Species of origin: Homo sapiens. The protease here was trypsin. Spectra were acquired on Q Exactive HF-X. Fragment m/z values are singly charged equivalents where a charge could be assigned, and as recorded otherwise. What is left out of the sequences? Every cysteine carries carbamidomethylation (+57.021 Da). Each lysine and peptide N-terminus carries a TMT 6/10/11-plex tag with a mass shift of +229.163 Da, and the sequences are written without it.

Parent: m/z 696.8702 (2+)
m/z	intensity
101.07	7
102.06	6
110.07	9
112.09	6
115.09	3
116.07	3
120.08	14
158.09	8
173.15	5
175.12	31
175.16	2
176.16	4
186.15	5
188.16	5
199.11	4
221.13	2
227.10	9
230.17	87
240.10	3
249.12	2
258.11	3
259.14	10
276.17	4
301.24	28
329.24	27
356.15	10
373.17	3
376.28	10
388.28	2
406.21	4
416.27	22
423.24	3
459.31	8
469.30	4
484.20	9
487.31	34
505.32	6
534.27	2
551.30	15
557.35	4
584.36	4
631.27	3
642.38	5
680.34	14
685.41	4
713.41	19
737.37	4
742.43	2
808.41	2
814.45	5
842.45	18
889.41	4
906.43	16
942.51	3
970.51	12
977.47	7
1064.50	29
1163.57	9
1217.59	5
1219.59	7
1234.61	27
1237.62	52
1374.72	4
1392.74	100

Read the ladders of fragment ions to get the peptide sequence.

Precursor m/z = 696.8702, charge = 2+, neutral mass = 1391.726 Da.

y series, read from the C-terminus, starting from water plus a proton (19.018):
y1 175.12: +156.10 = R
y2 276.17: +101.05 = T
y3 423.24: +147.07 = F
y4 551.30: +128.06 = Q
y5 680.34: +129.04 = E
y7 906.43: +226.09 = a gap consistent with E + P
y8 977.47: +71.04 = A
y9 1064.50: +87.03 = S
MH+ minus the last y ion: 328.23 = V with the terminal +229.16

The b series goes from the N-terminus, and its starting value is a proton (1.007):
b1 329.24: +328.23 = V with the terminal +229.16
b2 416.27: +87.03 = S
b3 487.31: +71.04 = A
b4 584.36: +97.05 = P
b5 713.41: +129.05 = E
b6 842.45: +129.04 = E
b7 970.51: +128.06 = Q
Remainder from the last b ion to MH+ minus water: 404.21 = an open gap

The peptide in the match is VSAPEEQFTR, at 1391.725 Da by calculation.

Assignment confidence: secure
Assigned peaks:
175.12  y1
276.17  y2
423.24  y3
551.30  y4
680.34  y5
906.43  y7
977.47  y8
1064.50  y9
329.24  b1
416.27  b2
487.31  b3
584.36  b4
713.41  b5
842.45  b6
970.51  b7
158.09  y1-NH3
259.14  y2-NH3
406.21  y3-NH3
534.27  y4-NH3
889.41  y7-NH3
469.30  b3-H2O
301.24  a1
388.28  a2
459.31  a3
685.41  a5
814.45  a6
942.51  a7
1392.74  parent
199.11  int. PE-CO
221.13  int. FT-CO
227.10  int. PE
240.10  int. EQ-H2O
249.12  int. FT
258.11  int. EQ
356.15  int. PEE
484.20  int. PEEQ
631.27  int. PEEQF
101.07  imm. Q
102.06  imm. E
112.09  imm. R-NH3
120.08  imm. F
230.17  cleaved tag